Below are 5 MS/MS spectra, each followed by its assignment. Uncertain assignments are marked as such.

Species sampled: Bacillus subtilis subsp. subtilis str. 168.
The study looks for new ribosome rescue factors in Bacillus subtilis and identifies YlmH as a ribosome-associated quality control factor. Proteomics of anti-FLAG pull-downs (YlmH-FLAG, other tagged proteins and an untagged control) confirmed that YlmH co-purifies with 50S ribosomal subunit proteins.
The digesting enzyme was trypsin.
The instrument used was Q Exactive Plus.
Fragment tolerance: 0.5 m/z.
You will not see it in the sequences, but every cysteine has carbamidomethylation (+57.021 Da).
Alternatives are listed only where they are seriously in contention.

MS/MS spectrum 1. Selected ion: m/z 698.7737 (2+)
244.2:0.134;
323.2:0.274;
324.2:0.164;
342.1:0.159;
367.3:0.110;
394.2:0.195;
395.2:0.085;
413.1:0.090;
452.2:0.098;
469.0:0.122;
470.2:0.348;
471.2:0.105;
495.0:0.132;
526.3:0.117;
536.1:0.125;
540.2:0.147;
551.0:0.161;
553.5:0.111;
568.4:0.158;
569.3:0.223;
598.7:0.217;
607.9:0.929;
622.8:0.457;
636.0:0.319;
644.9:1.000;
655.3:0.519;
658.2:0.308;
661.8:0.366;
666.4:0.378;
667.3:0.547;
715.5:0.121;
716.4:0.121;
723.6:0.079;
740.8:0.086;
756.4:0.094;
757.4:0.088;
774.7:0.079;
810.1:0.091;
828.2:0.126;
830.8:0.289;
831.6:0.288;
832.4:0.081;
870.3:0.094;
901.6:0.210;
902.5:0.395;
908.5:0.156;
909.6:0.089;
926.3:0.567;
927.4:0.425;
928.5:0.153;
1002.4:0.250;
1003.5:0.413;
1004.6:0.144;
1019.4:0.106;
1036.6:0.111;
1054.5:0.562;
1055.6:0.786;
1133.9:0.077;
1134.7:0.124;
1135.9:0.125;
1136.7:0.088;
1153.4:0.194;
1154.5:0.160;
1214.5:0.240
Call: M(+15.99)DMTADFSN(+0.98)YGK
P(correct): 0.80
Not ruled out: MDM(+15.99)TADFSN(+0.98)YGK (0.05)
The site of the modification is ambiguous.
Protein: Cell wall-associated protease (wprA, P54423)
Explained peaks, assuming the first:
244.2:0.134 [none];
323.2:0.274 [none];
324.2:0.164 [none];
342.1:0.159 [none];
367.3:0.110 [y3];
394.2:0.195 [b3];
395.2:0.085 [none];
413.1:0.090 [none];
452.2:0.098 [none];
469.0:0.122 [none];
470.2:0.348 [none];
471.2:0.105 [none];
495.0:0.132 [none];
526.3:0.117 [none];
536.1:0.125 [none];
540.2:0.147 [none];
551.0:0.161 [none];
553.5:0.111 [none];
568.4:0.158 [none];
569.3:0.223 [y5];
598.7:0.217 [none];
607.9:0.929 [none];
622.8:0.457 [none];
636.0:0.319 [none];
644.9:1.000 [none];
655.3:0.519 [none];
658.2:0.308 [none];
661.8:0.366 [none];
666.4:0.378 [none];
667.3:0.547 [none];
715.5:0.121 [none];
716.4:0.121 [y6];
723.6:0.079 [none];
740.8:0.086 [none];
756.4:0.094 [none];
757.4:0.088 [none];
774.7:0.079 [none];
810.1:0.091 [none];
828.2:0.126 [b7];
830.8:0.289 [none];
831.6:0.288 [none];
832.4:0.081 [none];
870.3:0.094 [none];
901.6:0.210 [none];
902.5:0.395 [y8];
908.5:0.156 [none];
909.6:0.089 [none];
926.3:0.567 [none];
927.4:0.425 [none];
928.5:0.153 [none];
1002.4:0.250 [a9];
1003.5:0.413 [y9];
1004.6:0.144 [y9 M+1];
1019.4:0.106 [none];
1036.6:0.111 [none];
1054.5:0.562 [none];
1055.6:0.786 [none];
1133.9:0.077 [none];
1134.7:0.124 [none];
1135.9:0.125 [none];
1136.7:0.088 [none];
1153.4:0.194 [none];
1154.5:0.160 [none];
1214.5:0.240 [none]

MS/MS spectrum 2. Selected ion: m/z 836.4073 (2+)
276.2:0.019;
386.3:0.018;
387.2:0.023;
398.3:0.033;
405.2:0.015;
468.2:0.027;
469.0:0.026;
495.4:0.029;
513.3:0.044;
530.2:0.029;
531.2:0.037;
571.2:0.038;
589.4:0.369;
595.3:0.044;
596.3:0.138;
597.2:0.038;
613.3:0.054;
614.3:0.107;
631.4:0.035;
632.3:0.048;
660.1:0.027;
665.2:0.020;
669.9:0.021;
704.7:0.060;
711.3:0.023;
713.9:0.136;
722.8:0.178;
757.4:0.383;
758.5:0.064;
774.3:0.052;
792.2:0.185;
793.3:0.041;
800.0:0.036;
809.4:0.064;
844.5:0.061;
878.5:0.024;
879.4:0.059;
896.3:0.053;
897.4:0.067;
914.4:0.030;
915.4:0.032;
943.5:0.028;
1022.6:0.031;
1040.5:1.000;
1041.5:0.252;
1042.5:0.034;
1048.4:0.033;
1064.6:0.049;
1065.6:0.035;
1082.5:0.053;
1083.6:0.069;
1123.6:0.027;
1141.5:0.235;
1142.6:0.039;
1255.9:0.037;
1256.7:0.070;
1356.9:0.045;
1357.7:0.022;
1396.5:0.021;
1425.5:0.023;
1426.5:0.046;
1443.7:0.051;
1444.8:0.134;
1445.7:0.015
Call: VQSTN(+0.98)TPVSPAPSEEK
P(correct): 0.95
Monoisotopic mass: 1670.7999 Da | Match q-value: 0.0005 | Protein: Ribonuclease R (rnr, O32231)
Explained peaks:
276.2:0.019 [y2];
386.3:0.018 [none];
387.2:0.023 [y3-H2O];
398.3:0.033 [b4-H2O];
405.2:0.015 [y3];
468.2:0.027 [none];
469.0:0.026 [none];
495.4:0.029 [none];
513.3:0.044 [b5-H2O];
530.2:0.029 [none];
531.2:0.037 [b5];
571.2:0.038 [none];
589.4:0.369 [y5];
595.3:0.044 [none];
596.3:0.138 [none];
597.2:0.038 [none];
613.3:0.054 [none];
614.3:0.107 [b6-H2O];
631.4:0.035 [none];
632.3:0.048 [b6];
660.1:0.027 [none];
665.2:0.020 [none];
669.9:0.021 [none];
704.7:0.060 [none];
711.3:0.023 [b7-H2O];
713.9:0.136 [y14-H2O²⁺];
722.8:0.178 [y14²⁺];
757.4:0.383 [y7];
758.5:0.064 [y7 M+1];
774.3:0.052 [none];
792.2:0.185 [none];
793.3:0.041 [none];
800.0:0.036 [none];
809.4:0.064 [none];
844.5:0.061 [y8];
878.5:0.024 [none];
879.4:0.059 [none];
896.3:0.053 [none];
897.4:0.067 [none];
914.4:0.030 [none];
915.4:0.032 [b9];
943.5:0.028 [y9];
1022.6:0.031 [y10-H2O];
1040.5:1.000 [y10];
1041.5:0.252 [y10 M+1];
1042.5:0.034 [none];
1048.4:0.033 [none];
1064.6:0.049 [none];
1065.6:0.035 [none];
1082.5:0.053 [none];
1083.6:0.069 [b11];
1123.6:0.027 [y11-H2O];
1141.5:0.235 [y11];
1142.6:0.039 [y11 M+1];
1255.9:0.037 [none];
1256.7:0.070 [y12];
1356.9:0.045 [none];
1357.7:0.022 [none];
1396.5:0.021 [none];
1425.5:0.023 [none];
1426.5:0.046 [none];
1443.7:0.051 [none];
1444.8:0.134 [y14];
1445.7:0.015 [y14 M+1]

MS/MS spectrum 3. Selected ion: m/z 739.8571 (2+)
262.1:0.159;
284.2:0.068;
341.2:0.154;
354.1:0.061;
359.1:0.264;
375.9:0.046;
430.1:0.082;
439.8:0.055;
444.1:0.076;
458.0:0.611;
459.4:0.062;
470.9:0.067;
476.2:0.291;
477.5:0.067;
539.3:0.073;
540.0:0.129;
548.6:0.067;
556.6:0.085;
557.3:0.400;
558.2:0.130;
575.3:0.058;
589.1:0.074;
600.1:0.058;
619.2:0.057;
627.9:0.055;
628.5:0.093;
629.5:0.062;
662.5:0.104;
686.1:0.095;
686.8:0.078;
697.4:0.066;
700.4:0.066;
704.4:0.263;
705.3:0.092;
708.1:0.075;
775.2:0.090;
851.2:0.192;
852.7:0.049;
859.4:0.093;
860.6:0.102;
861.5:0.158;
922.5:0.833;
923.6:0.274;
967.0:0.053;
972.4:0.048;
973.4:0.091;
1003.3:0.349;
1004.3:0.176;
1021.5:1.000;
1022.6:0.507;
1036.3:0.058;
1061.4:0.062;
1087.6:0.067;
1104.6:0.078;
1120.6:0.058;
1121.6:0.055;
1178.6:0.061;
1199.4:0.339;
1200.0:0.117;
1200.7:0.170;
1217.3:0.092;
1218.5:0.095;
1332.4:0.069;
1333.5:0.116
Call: (+42.01)-DGSGVVAM(+15.99)DITIDK
P(correct): 0.85
Monoisotopic mass: 1477.6970 Da | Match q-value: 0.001 | Protein: Methyl-accepting chemotaxis protein McpB (mcpB, P39215)
Explained peaks:
262.1:0.159 [y2];
284.2:0.068 [b3-H2O];
341.2:0.154 [b4-H2O];
354.1:0.061 [none];
359.1:0.264 [b4];
375.9:0.046 [none];
430.1:0.082 [a5];
439.8:0.055 [none];
444.1:0.076 [none];
458.0:0.611 [b5];
459.4:0.062 [y4-NH3];
470.9:0.067 [none];
476.2:0.291 [y4];
477.5:0.067 [none];
539.3:0.073 [b6-H2O];
540.0:0.129 [none];
548.6:0.067 [none];
556.6:0.085 [none];
557.3:0.400 [b6];
558.2:0.130 [b6 M+1];
575.3:0.058 [none];
589.1:0.074 [none];
600.1:0.058 [none];
619.2:0.057 [none];
627.9:0.055 [none];
628.5:0.093 [none];
629.5:0.062 [none];
662.5:0.104 [none];
686.1:0.095 [none];
686.8:0.078 [none];
697.4:0.066 [none];
700.4:0.066 [none];
704.4:0.263 [y6];
705.3:0.092 [y6 M+1];
708.1:0.075 [none];
775.2:0.090 [b8];
851.2:0.192 [y7];
852.7:0.049 [none];
859.4:0.093 [none];
860.6:0.102 [none];
861.5:0.158 [none];
922.5:0.833 [y8];
923.6:0.274 [y8 M+1];
967.0:0.053 [none];
972.4:0.048 [none];
973.4:0.091 [none];
1003.3:0.349 [b10];
1004.3:0.176 [b10 M+1];
1021.5:1.000 [y9];
1022.6:0.507 [y9 M+1];
1036.3:0.058 [none];
1061.4:0.062 [none];
1087.6:0.067 [none];
1104.6:0.078 [b11];
1120.6:0.058 [y10];
1121.6:0.055 [none];
1178.6:0.061 [none];
1199.4:0.339 [none];
1200.0:0.117 [none];
1200.7:0.170 [none];
1217.3:0.092 [none];
1218.5:0.095 [none];
1332.4:0.069 [none];
1333.5:0.116 [none]

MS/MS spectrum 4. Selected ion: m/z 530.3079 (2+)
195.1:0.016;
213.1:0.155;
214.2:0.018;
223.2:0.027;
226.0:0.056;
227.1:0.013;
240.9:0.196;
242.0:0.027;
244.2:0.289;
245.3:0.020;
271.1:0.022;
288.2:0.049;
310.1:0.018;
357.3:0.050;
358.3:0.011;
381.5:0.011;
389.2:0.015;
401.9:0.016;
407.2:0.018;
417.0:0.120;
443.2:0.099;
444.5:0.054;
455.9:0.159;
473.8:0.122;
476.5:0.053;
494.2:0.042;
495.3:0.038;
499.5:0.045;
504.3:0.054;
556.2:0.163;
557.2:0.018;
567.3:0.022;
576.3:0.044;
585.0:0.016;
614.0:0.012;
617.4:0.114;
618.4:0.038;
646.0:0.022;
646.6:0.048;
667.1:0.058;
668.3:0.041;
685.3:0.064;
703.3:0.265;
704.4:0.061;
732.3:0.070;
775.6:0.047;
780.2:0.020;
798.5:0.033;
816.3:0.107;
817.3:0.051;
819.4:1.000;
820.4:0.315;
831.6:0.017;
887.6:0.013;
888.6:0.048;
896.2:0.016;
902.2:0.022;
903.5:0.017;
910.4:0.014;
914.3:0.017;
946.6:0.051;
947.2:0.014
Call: unassigned

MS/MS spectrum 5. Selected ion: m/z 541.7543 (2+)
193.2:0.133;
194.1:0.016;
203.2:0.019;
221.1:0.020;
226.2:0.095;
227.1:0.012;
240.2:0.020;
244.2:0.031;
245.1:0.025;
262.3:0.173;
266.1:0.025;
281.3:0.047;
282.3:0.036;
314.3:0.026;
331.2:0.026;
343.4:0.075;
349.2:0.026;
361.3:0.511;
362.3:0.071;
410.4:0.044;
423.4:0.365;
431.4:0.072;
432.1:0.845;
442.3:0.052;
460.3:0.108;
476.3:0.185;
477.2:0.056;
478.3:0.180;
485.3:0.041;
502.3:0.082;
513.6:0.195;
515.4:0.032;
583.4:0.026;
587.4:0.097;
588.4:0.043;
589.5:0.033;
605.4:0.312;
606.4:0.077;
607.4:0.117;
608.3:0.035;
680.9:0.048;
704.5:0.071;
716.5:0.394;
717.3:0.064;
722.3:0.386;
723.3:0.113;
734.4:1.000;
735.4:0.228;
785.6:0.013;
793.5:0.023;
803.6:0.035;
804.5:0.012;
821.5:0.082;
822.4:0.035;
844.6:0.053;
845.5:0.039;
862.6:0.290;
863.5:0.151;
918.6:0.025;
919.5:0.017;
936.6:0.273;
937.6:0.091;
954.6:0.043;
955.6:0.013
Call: GYKQ(+0.98)EDVDK
P(correct): 0.98
Monoisotopic mass: 1081.4928 Da | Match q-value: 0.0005 | Protein: Cell cycle protein GpsB (gpsB, P0CI74)
Explained peaks:
193.2:0.133 [a2];
194.1:0.016 [none];
203.2:0.019 [b2-H2O];
221.1:0.020 [none];
226.2:0.095 [none];
227.1:0.012 [none];
240.2:0.020 [none];
244.2:0.031 [y2-H2O];
245.1:0.025 [none];
262.3:0.173 [y2];
266.1:0.025 [none];
281.3:0.047 [none];
282.3:0.036 [none];
314.3:0.026 [none];
331.2:0.026 [b3-H2O];
343.4:0.075 [none];
349.2:0.026 [b3];
361.3:0.511 [y3];
362.3:0.071 [y3 M+1];
410.4:0.044 [none];
423.4:0.365 [none];
431.4:0.072 [none];
432.1:0.845 [y7²⁺];
442.3:0.052 [none];
460.3:0.108 [b4-H2O];
476.3:0.185 [y4];
477.2:0.056 [y4 M+1];
478.3:0.180 [b4];
485.3:0.041 [none];
502.3:0.082 [none];
513.6:0.195 [y8²⁺];
515.4:0.032 [none];
583.4:0.026 [none];
587.4:0.097 [y5-H2O];
588.4:0.043 [none];
589.5:0.033 [none];
605.4:0.312 [y5];
606.4:0.077 [y5 M+1];
607.4:0.117 [b5];
608.3:0.035 [b5 M+1];
680.9:0.048 [none];
704.5:0.071 [b6-H2O];
716.5:0.394 [none];
717.3:0.064 [none];
722.3:0.386 [b6];
723.3:0.113 [b6 M+1];
734.4:1.000 [y6];
735.4:0.228 [y6 M+1];
785.6:0.013 [none];
793.5:0.023 [a7];
803.6:0.035 [none];
804.5:0.012 [none];
821.5:0.082 [b7];
822.4:0.035 [b7 M+1];
844.6:0.053 [y7-H2O];
845.5:0.039 [none];
862.6:0.290 [y7];
863.5:0.151 [y7 M+1];
918.6:0.025 [b8-H2O];
919.5:0.017 [none];
936.6:0.273 [b8];
937.6:0.091 [b8 M+1];
954.6:0.043 [none];
955.6:0.013 [none]